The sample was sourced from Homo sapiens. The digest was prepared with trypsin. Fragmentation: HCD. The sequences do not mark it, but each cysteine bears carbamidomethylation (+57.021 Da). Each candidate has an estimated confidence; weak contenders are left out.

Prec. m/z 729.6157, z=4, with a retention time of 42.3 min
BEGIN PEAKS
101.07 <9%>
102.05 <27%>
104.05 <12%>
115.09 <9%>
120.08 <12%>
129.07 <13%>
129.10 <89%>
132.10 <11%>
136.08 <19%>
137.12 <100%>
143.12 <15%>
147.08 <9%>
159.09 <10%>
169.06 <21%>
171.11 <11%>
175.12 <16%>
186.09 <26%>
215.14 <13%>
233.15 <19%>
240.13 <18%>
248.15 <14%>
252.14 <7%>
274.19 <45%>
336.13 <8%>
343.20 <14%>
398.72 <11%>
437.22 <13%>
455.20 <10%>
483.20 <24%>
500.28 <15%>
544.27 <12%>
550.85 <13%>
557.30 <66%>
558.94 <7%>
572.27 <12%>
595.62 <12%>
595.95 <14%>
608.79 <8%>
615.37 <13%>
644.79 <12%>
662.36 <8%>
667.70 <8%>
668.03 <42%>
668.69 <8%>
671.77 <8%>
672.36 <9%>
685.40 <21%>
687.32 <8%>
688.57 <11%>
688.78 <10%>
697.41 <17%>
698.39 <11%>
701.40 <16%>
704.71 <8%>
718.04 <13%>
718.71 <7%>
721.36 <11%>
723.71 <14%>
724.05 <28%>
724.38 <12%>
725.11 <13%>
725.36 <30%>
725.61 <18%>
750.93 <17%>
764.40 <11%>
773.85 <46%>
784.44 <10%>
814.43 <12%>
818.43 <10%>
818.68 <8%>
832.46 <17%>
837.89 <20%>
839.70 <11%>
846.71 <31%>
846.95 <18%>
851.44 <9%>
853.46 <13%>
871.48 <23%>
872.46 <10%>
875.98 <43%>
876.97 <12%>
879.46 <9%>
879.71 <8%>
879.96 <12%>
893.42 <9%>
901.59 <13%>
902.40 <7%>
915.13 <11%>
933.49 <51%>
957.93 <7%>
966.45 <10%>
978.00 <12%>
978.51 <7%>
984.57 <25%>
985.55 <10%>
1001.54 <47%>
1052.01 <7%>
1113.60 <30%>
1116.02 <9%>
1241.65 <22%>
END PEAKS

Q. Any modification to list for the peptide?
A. None to report.

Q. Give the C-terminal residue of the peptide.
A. Arginine (R)

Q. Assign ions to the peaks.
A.
175.12  y1
274.19  y2
500.28  y4
557.30  y5
685.40  y6
343.20  y6²⁺
814.43  y7
544.27  y10²⁺
608.79  y11²⁺
773.85  y14²⁺
837.89  y15²⁺
558.94  y15³⁺
966.45  y17²⁺
697.41  b6
784.44  b7
871.48  b8
984.57  b9
1113.60  b10
1241.65  b11
1116.02  b20²⁺
398.72  y7-H2O²⁺
893.42  y16-NH3²⁺
957.93  y17-NH3²⁺
853.46  b8-H2O
115.09  a2
725.11  prec-H2O⁴⁺
725.36  prec-NH3⁴⁺
101.07  imm(Q)
102.05  imm(E)
159.09  imm(W)
725.61  prec-NH3⁴⁺ M+1

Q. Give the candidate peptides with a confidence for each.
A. AAWRVLSSIEQKSNEEGSEEKGPEVR
Confidence in the match: 99%